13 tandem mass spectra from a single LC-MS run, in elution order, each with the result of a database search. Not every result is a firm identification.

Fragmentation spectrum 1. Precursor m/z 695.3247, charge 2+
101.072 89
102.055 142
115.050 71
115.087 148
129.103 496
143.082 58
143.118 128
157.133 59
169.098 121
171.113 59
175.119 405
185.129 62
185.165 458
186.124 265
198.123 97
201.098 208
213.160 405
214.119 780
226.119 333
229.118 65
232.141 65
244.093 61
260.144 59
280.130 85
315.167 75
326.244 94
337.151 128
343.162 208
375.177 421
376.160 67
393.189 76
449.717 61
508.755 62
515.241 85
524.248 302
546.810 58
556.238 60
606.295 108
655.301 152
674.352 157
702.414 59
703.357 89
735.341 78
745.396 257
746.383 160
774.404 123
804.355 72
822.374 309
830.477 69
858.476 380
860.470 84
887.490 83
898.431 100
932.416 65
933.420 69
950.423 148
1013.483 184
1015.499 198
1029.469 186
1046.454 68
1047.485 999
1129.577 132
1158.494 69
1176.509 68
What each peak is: 175.12 (y1 +R), 393.19 (y2 +W[Dioxidation]), 606.30 (y4 +NV), 735.34 (y5 +E), 822.37 (y6 +S), 950.42 (y7 +Q), 1047.49 (y8 +P), 524.25 (y8^2+), 115.05 (b2 +GG), 214.12 (b3 +V), 343.16 (b4 +E), 655.30 (b7 +PQS), 375.18 (y2-H2O), 376.16 (y2-NH3), 804.36 (y6-H2O), 932.42 (y7-H2O), 1029.47 (y8-H2O), 515.24 (y8-H2O^2+), 186.12 (a3), 315.17 (a4), 198.12 (internal-PQ-CO), 226.12 (internal-PQ), 229.12 (internal-VE), 244.09 (internal-EN), 556.24 (internal-PQSEN), 101.07 (immonium Q), 102.06 (immonium E), 933.42 (y7-H2O M+1)
Plausible peptides: {"GGVEPQSENVW[Dioxidation]R": "90%"}
Calculated mass: 1388.6321 Da; Bond coverage: 9 of 11; Source protein: Elongation factor G (fusA, B0MHE9); Residues the ladder does not order: N9-V10

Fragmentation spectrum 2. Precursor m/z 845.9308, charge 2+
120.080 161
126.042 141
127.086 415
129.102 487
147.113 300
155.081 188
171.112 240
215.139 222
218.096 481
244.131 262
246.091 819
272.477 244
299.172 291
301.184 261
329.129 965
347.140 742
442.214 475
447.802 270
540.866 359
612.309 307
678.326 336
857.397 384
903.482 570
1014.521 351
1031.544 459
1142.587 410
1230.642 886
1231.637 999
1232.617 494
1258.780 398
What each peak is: 147.11 (y1 +K), 903.48 (y8), 1031.54 (y9 +Q), 1230.64 (y11 +AQ), 246.09 (b2 +NM), 347.14 (b3 +T), 129.10 (y1-H2O), 1014.52 (y9-NH3), 1142.59 (y10-NH3), 329.13 (b3-H2O), 442.21 (b4-H2O), 218.10 (a2), 215.14 (internal-TI), 244.13 (internal-DK), 1231.64 (y11 M+1)
Plausible peptides: {"NMTIAQQADEVDKVK as its M+1 isotope": "90%"}
Calculated mass: 1688.8403 Da; Bond coverage: 6 of 14; Source protein: Inosine-5'-monophosphate dehydrogenase (guaB, B0MGB3); Residues the ladder does not order: N1-M2, A5-Q6, A8-V14

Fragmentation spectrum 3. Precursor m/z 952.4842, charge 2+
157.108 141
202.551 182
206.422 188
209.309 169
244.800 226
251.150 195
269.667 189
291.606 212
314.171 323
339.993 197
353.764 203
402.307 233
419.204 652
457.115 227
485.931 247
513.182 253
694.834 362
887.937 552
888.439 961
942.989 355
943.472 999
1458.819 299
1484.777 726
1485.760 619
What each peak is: 1484.78 (y14), 419.20 (b3 +RFD), 942.99 (parent-H2O^2+), 943.47 (parent-NH3^2+)
Plausible peptides: {"RFDHNFEAVRDAVAAGK as its M+1 isotope": "35%"}

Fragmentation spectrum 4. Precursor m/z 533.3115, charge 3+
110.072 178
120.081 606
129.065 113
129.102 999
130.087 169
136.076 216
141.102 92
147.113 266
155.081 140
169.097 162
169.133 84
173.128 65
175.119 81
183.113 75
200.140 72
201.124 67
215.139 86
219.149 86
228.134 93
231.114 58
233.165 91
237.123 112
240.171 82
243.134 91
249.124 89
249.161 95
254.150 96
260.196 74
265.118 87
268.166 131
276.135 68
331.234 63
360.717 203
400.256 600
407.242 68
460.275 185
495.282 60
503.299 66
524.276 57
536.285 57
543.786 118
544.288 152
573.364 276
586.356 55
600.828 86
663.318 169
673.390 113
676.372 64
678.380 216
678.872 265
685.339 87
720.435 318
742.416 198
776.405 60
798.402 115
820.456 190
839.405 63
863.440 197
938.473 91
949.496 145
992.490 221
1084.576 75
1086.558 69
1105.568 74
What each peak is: 147.11 (y1 +K), 400.26 (y4 +PGV), 586.36 (y6 +SV), 673.39 (y7 +S), 820.46 (y8 +F), 949.50 (y9 +E), 1086.56 (y10 +H), 543.79 (y10^2+), 742.42 (y14^2+), 495.28 (y14^3+), 676.37 (b13^2+), 129.10 (y1-H2O), 130.09 (y1-NH3), 141.10 (b3-H2O^2+), 254.15 (internal-VPG), 407.24 (internal-GVLH), 110.07 (immonium H), 120.08 (immonium F), 544.29 (y10^2+ M+1)
Plausible peptides: {"IKGVLHEFSSVPGVK as its M+1 isotope": "99%"}
Calculated mass: 1595.9035 Da; Bond coverage: 9 of 14; Source protein: DNA-directed RNA polymerase subunit alpha (rpoA, B0MGW4); Residues the ladder does not order: K2-L5, S10-V11, P12-G13

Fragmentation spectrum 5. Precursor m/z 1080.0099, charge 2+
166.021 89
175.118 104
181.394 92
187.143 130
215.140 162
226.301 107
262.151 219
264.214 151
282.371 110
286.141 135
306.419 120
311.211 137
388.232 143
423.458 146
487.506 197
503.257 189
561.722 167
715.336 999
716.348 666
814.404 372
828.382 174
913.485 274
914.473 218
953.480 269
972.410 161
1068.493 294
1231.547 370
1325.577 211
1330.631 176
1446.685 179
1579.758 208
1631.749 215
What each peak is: 175.12 (y1 +R), 262.15 (y2 +S), 953.48 (y9), 1068.49 (y10 +N[Deamidated]), 1231.55 (y11 +Y), 1330.63 (y12 +V), 286.14 (b3 +VAD), 828.38 (b8)
Plausible peptides: {"VADLENADVYN[Deamidated]GTASFLDSR as its M+1 isotope": "75%"}

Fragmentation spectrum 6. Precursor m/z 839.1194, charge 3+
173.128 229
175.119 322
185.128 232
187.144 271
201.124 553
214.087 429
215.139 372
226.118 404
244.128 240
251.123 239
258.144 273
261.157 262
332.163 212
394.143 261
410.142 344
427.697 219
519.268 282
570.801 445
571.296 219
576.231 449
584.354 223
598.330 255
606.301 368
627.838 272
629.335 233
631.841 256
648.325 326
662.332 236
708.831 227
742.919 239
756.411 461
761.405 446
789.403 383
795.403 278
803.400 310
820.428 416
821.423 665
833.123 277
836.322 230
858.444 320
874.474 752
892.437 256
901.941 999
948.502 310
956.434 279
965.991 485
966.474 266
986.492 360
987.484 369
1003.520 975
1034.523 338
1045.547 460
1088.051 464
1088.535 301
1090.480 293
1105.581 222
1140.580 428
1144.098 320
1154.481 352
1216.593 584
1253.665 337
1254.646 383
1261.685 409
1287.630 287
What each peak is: 175.12 (y1 +R), 519.27 (y4 +SAW), 761.41 (y6 +IE), 874.47 (y7 +I), 1003.52 (y8 +E), 1140.58 (y9 +H), 570.80 (y9^2+), 1253.67 (y10 +L), 901.94 (y15^2+), 965.99 (y16^2+ +K), 1144.10 (y19^2+ +LGW), 584.35 (b5), 1261.69 (b11), 756.41 (b13^2+ +LH), 986.49 (y8-NH3)
Plausible peptides: {"KVLGWKPEHADLHEIIESAWR as its M+1 isotope": "99%"}
Calculated mass: 2513.3179 Da; Bond coverage: 10 of 20; Source protein: UDP-glucose 4-epimerase (ANACAC_00998, B0MBH7); Residues the ladder does not order: K1-V2, L3-W5, P7-D11, I16-E17, S18-W20

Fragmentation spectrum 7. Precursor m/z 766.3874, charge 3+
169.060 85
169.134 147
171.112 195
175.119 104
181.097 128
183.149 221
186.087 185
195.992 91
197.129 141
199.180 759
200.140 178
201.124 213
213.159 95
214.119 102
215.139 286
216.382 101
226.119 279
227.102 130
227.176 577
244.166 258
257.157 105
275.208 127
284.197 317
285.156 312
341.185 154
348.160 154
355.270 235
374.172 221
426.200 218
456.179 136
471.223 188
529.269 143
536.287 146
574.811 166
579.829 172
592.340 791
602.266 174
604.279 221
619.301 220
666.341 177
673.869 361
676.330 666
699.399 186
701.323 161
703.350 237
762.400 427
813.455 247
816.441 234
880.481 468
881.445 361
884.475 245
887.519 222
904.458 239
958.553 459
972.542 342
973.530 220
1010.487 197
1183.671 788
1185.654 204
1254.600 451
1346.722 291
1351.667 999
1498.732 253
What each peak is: 275.21 (y2 +KK), 619.30 (y5 +DDN), 881.45 (y7 +YV), 1010.49 (y8 +E), 1254.60 (y10 +PF), 1351.67 (y11 +P), 676.33 (y11^2+), 1498.73 (y12 +F), 227.18 (b2 +II), 199.18 (a2), 374.17 (internal-EFP), 471.22 (internal-EFPP)
Plausible peptides: {"IIVGTNAEFPPFEYVDDNKK as its M+1 isotope": "50%", "IIVGTN[Deamidated]AEFPPFEYVDDNKK": "40%"}
The extra dalton could be deamidation or an isotope peak.
Source protein: ABC transporter, substrate-binding protein, family 3 (ANACAC_03043, B0MHT1)

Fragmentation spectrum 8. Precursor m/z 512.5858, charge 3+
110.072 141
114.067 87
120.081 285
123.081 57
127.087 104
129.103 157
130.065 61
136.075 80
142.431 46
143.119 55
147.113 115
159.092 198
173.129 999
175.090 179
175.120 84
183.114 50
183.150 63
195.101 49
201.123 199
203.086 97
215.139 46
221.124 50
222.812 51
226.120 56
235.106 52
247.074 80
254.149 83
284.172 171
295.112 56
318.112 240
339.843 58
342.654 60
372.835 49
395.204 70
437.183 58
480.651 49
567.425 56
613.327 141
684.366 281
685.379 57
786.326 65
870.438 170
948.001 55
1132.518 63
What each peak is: 147.11 (y1 +K), 284.17 (y2 +H), 613.33 (y5 +SLE), 684.37 (y6 +A), 870.44 (y7 +W), 201.12 (b2 +TV), 129.10 (y1-H2O), 395.20 (y3-H2O), 183.11 (b2-H2O), 254.15 (b3-H2O), 173.13 (a2), 175.09 (internal-AM-CO), 203.09 (internal-AM), 247.07 (internal-MD), 318.11 (internal-AMD), 110.07 (immonium H), 120.08 (immonium F), 159.09 (immonium W)
Plausible peptides: {"TVAMDFWASLEHK as its M+1 isotope": "99%"}
Calculated mass: 1533.7286 Da; Bond coverage: 6 of 12; Source protein: RelA/SpoT domain protein (ANACAC_02585, B0MG75); Residues the ladder does not order: T1-V2, A3-F6, S9-E11

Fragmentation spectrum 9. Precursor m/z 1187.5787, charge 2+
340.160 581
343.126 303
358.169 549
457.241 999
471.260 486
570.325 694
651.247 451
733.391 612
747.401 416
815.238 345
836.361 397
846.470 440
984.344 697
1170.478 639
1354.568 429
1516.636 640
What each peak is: 457.24 (b6), 570.33 (b7 +I), 733.39 (b8 +Y), 846.47 (b9 +L), 651.25 (internal-PAGM[Oxidation]YD)
Plausible peptides: {"GAVSAAIYLAGKPAGM[Oxidation]YDMSDVIG as its M+1 isotope": "35%", "GAVSAAIYLAGKPAGMYDM[Oxidation]SDVIG as its M+1 isotope": "25%"}
These differ only in where the modification sits.

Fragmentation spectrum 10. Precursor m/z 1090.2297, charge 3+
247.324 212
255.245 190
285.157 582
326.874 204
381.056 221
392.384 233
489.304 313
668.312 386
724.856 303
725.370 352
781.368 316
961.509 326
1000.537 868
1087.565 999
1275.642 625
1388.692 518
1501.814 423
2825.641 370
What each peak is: 489.30 (y5), 1000.54 (y10), 1087.57 (y11 +S), 285.16 (b3 +VGQ)
Plausible peptides: {"VGQVTDYDKLTLDVFTNGTLSPDEAVSLAAK as its M+1 isotope": "50%", "VGQVTDYDKLTLDVFTN[Deamidated]GTLSPDEAVSLAAK": "5%"}
The extra dalton could be deamidation or an isotope peak.

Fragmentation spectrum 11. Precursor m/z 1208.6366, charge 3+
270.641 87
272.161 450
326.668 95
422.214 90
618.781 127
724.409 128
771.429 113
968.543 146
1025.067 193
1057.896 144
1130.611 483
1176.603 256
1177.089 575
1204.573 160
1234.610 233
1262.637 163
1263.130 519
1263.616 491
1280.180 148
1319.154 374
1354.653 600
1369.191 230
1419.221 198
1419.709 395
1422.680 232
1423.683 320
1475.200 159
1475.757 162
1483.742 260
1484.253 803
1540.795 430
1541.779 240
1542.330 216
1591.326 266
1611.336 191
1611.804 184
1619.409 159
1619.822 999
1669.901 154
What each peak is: 1354.65 (y11), 1177.09 (y20^2+), 1234.61 (y21^2+ +D), 1263.13 (y22^2+ +G), 1369.19 (y24^2+ +VI), 1419.71 (y25^2+ +T), 1484.25 (y26^2+ +E), 1540.80 (y27^2+ +I), 1591.33 (y28^2+ +T), 1619.82 (y29^2+ +G), 272.16 (b3 +TGL), 1475.20 (y26-H2O^2+), 1475.76 (y26-NH3^2+), 1611.34 (y29-NH3^2+), 1025.07 (b20-H2O^2+)
Plausible peptides: {"TGLIGTIETVIGDERIPSVN[Deamidated]TTPESYVIQESFR as its M+1 isotope": "85%"}
Calculated mass: 3621.8414 Da; Bond coverage: 11 of 32; Source protein: UDP-N-acetylmuramoyl-L-alanyl-D-glutamate--2,6-diaminopimelate ligase (murE, B0ME97); Residues the ladder does not order: T1-L3, V10-I11, E14-T22, P23-R33

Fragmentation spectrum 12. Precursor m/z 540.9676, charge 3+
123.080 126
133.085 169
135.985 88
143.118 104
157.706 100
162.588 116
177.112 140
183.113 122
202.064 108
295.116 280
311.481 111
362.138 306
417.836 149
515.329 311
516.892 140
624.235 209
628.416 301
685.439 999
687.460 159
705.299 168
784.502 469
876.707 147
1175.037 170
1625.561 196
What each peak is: 515.33 (y4), 628.42 (y5 +I), 685.44 (y6 +G), 784.50 (y7 +V), 362.14 (b3 +M[Oxidation]DV), 624.24 (b5 +FD), 705.30 (b6-H2O)
Plausible peptides: {"M[Oxidation]DVFDVLVGINLLR as its M+1 isotope": "90%"}
Calculated mass: 1618.8753 Da; Bond coverage: 6 of 13; Source protein: UvrABC system protein B (uvrB, B0MH30); Residues the ladder does not order: M1-V3, F4-D5, V6-L7, N11-R14

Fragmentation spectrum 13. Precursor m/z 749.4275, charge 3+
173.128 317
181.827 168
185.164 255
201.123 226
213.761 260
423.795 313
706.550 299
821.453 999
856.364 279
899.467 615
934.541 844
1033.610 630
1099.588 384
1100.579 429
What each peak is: 899.47 (y8), 1099.59 (y10 +SL), 821.45 (b7), 934.54 (b8 +I), 1033.61 (b9 +V), 173.13 (internal-IS-CO), 201.12 (internal-IS)
Plausible peptides: {"RPELIPDIVISLGNFVATYK as its M+1 isotope": "90%"}
Calculated mass: 2244.2518 Da; Bond coverage: 5 of 19; Source protein: 2-succinyl-5-enolpyruvyl-6-hydroxy-3-cyclohexene-1-carboxylic-acid synthase (ANACAC_00199, B0M997); Residues the ladder does not order: R1-D7, S11-L12, G13-K20

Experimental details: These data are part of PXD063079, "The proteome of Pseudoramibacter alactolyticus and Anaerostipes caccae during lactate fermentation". Species in the dataset: Anaerostipes caccae and Pseudoramibacter alactolyticus. Digestion protease: trypsin. Instrument: Q Exactive (fragmentation by HCD).